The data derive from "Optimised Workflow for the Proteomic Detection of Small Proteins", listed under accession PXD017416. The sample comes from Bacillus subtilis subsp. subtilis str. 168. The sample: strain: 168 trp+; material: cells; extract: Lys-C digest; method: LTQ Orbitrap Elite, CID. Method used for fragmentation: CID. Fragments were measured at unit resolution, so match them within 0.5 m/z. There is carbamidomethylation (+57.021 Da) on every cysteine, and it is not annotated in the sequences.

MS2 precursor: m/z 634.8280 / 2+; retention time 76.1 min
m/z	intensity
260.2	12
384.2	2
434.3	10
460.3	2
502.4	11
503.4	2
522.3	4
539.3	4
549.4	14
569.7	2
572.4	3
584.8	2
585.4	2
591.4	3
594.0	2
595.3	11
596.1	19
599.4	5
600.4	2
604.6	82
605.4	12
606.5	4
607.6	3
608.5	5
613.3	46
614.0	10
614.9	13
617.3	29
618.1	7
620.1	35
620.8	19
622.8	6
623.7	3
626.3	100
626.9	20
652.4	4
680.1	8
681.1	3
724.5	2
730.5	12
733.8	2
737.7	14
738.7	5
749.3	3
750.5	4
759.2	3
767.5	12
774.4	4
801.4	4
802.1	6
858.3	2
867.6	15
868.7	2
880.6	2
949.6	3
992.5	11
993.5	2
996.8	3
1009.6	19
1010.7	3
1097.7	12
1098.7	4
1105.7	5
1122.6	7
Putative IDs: {"(carb)-QTEHLDLELK": "85%"}
Theoretical neutral mass: 1267.6408 Da | Explained intensity: 45% | Cleavages seen: 9 of 9 | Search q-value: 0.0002 | Protein: Phosphoglucomutase (pgcA, P18159) | Precursor neutral mass: 1267.641 Da | Residues the ladder does not order: none
Ions assigned:
| m/z | ion |
|---|---|
| 626.3 | p-H2O^2 |
| 617.3 | y5 |
| 1009.6 | b8 |
| 867.6 | y7 |
| 549.4 | y9^2 |
| 1097.7 | y9 |
| 730.5 | y6 |
| 260.2 | y2 |
| 767.5 | b6 |
| 502.4 | y4 |
| 992.5 | b8-NH3 |
| 434.3 | y7^2 |
| 618.1 | y5 M+1 |
| 1122.6 | b9 |
| 599.4 | y5-H2O |
| 539.3 | b4 |
| 522.3 | b4-NH3 |
| 652.4 | b5 |
| 1098.7 | y9 M+1 |
| 1010.7 | b8 M+1 |
| 996.8 | y8 |
| 749.3 | b6-H2O |
| 880.6 | b7 |
| 503.4 | y4 M+1 |
| 993.5 | b8-NH3 M+1 |
| 868.7 | y7 M+1 |
| 384.2 | b3-H2O |